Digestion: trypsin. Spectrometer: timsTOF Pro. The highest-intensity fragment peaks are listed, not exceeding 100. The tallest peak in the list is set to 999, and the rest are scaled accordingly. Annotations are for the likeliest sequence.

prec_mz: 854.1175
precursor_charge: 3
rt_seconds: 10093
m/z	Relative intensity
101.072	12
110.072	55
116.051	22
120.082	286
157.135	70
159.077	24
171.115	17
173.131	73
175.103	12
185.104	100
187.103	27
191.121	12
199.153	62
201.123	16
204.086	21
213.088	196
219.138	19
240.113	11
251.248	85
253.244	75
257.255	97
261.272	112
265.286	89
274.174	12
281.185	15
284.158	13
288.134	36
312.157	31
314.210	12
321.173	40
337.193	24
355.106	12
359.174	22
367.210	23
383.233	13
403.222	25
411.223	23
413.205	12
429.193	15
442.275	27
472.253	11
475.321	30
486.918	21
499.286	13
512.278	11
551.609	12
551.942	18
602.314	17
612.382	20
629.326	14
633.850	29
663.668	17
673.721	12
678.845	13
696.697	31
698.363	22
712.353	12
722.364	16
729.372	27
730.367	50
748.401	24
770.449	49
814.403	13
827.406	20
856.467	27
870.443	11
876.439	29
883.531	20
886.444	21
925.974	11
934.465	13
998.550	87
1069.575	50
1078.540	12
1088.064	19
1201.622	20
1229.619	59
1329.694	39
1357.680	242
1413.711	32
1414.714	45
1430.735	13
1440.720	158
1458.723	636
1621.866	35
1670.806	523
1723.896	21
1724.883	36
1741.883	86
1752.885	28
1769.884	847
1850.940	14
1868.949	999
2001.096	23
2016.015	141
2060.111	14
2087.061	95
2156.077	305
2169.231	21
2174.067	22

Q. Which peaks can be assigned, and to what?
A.
101.072	Q immonium
110.072	H immonium
120.082	F immonium
159.077	SA internal
201.123	SI internal
213.088	PD internal
274.174	y3
312.157	PDV internal
411.223	PDVV internal
413.205	TPDV internal
442.275	b6++
475.321	b2
612.382	b3
629.326	PDVVFA internal
770.449	b5
827.406	b13-NH3++
876.439	b14-H2O++
883.531	b6
925.974	b15-H2O++
998.550	b7
1069.575	b8
1078.540	b18-H2O++
1201.622	a9
1229.619	b9
1329.694	a10
1357.680	b10
1430.735	a11
1440.720	b11-H2O
1458.723	b11
1670.806	b13
1741.883	a14
1752.885	b14-NH3
1769.884	b14
1850.940	b15-H2O
1868.949	b15
2016.015	b16
2087.061	b17
2156.077	b18-H2O
2174.067	b18

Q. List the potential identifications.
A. (tmtpro)-GIHSAIDAC(cam)QTPDVVFASILAA (almost certain)

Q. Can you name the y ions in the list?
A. y3.

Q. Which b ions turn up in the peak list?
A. b2, b3, b5, b6, b7, b8, b9, b10, b11, b13, b14, b15, b16, b17 and b18.

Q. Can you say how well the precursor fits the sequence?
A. Compared with the calculated m/z (854.1182), the error amounts to -0.8 ppm.

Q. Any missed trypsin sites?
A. None.